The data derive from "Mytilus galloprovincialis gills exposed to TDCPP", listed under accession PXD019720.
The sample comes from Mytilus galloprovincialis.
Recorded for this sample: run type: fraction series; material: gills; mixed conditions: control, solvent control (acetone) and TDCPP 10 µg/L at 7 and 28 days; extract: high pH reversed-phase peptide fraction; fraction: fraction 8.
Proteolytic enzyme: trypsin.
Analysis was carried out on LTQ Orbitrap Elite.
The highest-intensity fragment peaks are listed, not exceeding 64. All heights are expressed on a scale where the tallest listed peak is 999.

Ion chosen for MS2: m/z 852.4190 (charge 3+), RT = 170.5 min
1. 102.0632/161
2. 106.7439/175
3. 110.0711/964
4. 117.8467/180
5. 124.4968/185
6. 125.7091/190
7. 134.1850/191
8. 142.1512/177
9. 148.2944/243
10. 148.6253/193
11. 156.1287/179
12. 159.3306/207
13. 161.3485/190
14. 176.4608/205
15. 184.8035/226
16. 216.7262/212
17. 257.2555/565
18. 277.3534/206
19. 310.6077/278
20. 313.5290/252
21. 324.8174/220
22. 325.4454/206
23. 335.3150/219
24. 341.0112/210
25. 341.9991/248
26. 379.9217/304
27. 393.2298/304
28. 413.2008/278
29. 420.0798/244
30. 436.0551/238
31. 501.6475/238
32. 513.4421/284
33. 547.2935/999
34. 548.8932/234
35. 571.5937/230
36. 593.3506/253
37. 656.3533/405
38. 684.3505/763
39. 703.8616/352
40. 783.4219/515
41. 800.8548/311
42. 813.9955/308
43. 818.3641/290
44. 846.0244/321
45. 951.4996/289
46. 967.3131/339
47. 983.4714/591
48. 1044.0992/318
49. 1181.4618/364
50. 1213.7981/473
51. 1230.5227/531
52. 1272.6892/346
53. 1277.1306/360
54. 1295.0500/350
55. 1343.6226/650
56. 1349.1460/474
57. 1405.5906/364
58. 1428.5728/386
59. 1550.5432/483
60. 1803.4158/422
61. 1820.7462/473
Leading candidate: [TMT6plex]-STEHVLGC[Carbamidomethyl]VLC[Carbamidomethyl]SPGC[Carbamidomethyl]FSLFR [high] or [TMT6plex]-STEHVIGC[Carbamidomethyl]VLC[Carbamidomethyl]SPGC[Carbamidomethyl]FSLFR [very low]
The sequence fits with Ile and with Leu.
Modifications: a TMT 6/10/11-plex tag on the N-terminus, carbamidomethylation on C8, carbamidomethylation on C11 and carbamidomethylation on C15
Theoretical neutral mass: 2554.2334 Da
Matched intensity: 27%
Measured neutral mass: 2554.235 Da
Order not fixed by the main ion series: S1-E3, L6-V9, C11-S12, P13-R20
What each peak is (first sequence):
ion	m/z
imm(H)	110.0711
b3	547.2935
a4	656.3533
b4	684.3505
b5	783.4219
y8	983.4714
y10	1230.5227
y11	1343.6226